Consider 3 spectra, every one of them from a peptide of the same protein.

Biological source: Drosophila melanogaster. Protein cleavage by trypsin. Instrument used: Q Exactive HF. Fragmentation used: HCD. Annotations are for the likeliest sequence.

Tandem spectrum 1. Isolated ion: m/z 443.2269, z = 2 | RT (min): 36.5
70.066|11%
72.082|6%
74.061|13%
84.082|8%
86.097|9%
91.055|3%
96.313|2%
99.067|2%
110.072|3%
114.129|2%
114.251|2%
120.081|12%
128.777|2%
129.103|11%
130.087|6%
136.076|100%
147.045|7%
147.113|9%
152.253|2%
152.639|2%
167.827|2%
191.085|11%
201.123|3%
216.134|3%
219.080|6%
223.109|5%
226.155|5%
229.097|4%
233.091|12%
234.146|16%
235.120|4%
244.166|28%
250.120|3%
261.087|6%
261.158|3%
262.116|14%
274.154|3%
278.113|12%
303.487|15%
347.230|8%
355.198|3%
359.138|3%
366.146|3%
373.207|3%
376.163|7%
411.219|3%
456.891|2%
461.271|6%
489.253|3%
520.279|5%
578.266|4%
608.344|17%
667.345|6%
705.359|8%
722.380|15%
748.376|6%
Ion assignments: 147.113 y1 +K, 234.146 y2 +S, 347.230 y3 +I, 461.271 y4 +N, 608.344 y5 +F, 722.380 y6 +N, 278.113 b2 +YN, 129.103 y1-H2O, 130.087 y1-NH3, 216.134 y2-H2O, 705.359 y6-NH3, 261.087 b2-NH3, 250.120 a2, 201.123 internal IS, 376.163 internal NFN, 84.082 Imm-K-NH3, 86.097 Imm-L/I, 120.081 Imm-F, 136.076 Imm-Y
Interpretation: YNFNISK
Reliability: almost certain

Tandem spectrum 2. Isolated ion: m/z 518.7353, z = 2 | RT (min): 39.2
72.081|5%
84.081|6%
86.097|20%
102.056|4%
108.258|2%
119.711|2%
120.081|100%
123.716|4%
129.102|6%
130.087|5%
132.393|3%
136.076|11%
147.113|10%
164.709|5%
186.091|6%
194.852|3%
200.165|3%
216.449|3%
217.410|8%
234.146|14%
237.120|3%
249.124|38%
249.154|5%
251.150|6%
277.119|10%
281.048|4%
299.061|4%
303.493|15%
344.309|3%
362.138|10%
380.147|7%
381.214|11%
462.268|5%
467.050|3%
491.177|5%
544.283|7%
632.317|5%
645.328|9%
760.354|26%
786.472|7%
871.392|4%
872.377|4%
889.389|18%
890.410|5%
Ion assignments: 147.113 y1 +K, 234.146 y2 +S, 381.214 y3 +F, 544.283 y4 +Y, 645.328 y5 +T, 760.354 y6 +D, 889.389 y7 +E, 277.119 b2 +FE, 129.102 y1-H2O, 130.087 y1-NH3, 871.392 y7-H2O, 872.377 y7-NH3, 249.124 a2, 362.138 internal DTY-H2O, 380.147 internal DTY, 84.081 Imm-K-NH3, 102.056 Imm-E, 120.081 Imm-F, 136.076 Imm-Y
Interpretation: FEDTYFSK
Reliability: almost certain

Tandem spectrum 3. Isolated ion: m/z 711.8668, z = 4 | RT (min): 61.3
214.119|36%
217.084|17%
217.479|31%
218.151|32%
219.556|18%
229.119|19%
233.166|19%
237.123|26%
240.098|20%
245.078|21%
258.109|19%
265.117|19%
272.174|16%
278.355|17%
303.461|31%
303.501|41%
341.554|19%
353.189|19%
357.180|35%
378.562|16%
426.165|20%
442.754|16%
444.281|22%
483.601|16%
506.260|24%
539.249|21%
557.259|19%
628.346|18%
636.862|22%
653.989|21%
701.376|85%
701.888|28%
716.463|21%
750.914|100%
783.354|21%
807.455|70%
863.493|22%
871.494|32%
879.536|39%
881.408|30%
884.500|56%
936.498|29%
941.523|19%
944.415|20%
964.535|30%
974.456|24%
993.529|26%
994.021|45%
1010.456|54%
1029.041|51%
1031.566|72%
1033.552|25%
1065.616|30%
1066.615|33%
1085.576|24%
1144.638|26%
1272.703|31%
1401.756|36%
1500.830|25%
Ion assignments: 218.151 y2 +AK, 884.500 y8, 442.754 y8 2+, 1031.566 y9 +F, 1144.638 y10 +L, 1272.703 y11 +Q, 636.862 y11 2+, 1401.756 y12 +E, 701.376 y12 2+, 1500.830 y13 +V, 750.914 y13 2+, 807.455 y14 2+ +I, 871.494 y15 2+ +Q, 993.529 y17 2+ +DE, 1029.041 y18 2+ +A, 1085.576 y19 2+ +L, 214.119 b2 +NV, 974.456 b10, 628.346 y11-NH3 2+, 217.084 internal DT, 229.119 internal VE, 240.098 internal EQ-H2O, 245.078 internal DE, 258.109 internal EQ, 357.180 internal VEQ
Interpretation: NVGDTSTLADEQIVEQLFANRPVEAK
Reliability: almost certain

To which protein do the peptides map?
Acetyl-coenzyme A synthetase (AcCoAS, Q9VP61).

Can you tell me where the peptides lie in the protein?
YNFNISK (62-68), FEDTYFSK (505-512), NVGDTSTLADEQIVEQLFANRPVEAK (645-670).

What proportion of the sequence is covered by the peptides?
Together they cover 41 out of 670 residues (6%).